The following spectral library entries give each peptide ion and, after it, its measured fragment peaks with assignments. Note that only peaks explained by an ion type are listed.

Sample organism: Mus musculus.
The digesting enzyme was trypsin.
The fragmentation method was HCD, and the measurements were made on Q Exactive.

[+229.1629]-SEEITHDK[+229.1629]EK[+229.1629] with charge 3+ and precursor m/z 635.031
110.07 0.11 (H immonium)
230.17 1.00 (intact tag)
317.20 0.09 (b1)
376.28 0.36 (y1)
431.79 0.63 (y3²⁺)
446.25 0.06 (b2)
505.32 0.07 (y2)
575.29 0.43 (b3)
688.37 0.06 (b4)
789.42 0.07 (b5)
1041.51 0.18 (b7)
How sure: high

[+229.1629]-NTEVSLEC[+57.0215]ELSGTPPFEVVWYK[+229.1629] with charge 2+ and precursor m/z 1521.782
120.08 0.22 (F immonium)
159.09 0.03 (W immonium)
217.13 0.20 (int PF-CO)
230.17 0.88 (intact tag)
245.13 0.17 (int PF)
272.07 0.06 (int EC[+57.0215]-H2O)
290.08 0.03 (int EC[+57.0215])
316.22 0.18 (a1)
342.18 0.18 (int PPF)
344.21 0.58 (b1)
374.17 0.12 (int PFE)
376.28 0.72 (y1)
417.26 0.21 (a2)
443.23 0.06 (int TPPF)
445.26 0.29 (b2)
471.22 0.52 (int PPFE)
473.24 0.11 (int PFEV)
539.34 0.39 (y2)
546.31 0.25 (a3)
556.29 0.05 (b3-H2O)
557.28 0.04 (b3-NH3)
570.29 0.23 (int PPFEV)
574.30 1.00 (b3)
645.38 0.12 (a4)
669.36 0.14 (int PPFEVV)
673.37 0.47 (b4)
725.42 0.48 (y3)
732.41 0.04 (a5)
742.39 0.20 (b5-H2O)
760.40 0.36 (b5)
824.48 0.16 (y4)
845.49 0.05 (a6)
855.47 0.12 (b6-H2O)
873.48 0.06 (b6)
1002.53 0.12 (b7)
1291.61 0.06 (b9)
1393.76 0.11 (y9)
1491.71 0.04 (b11)
How sure: high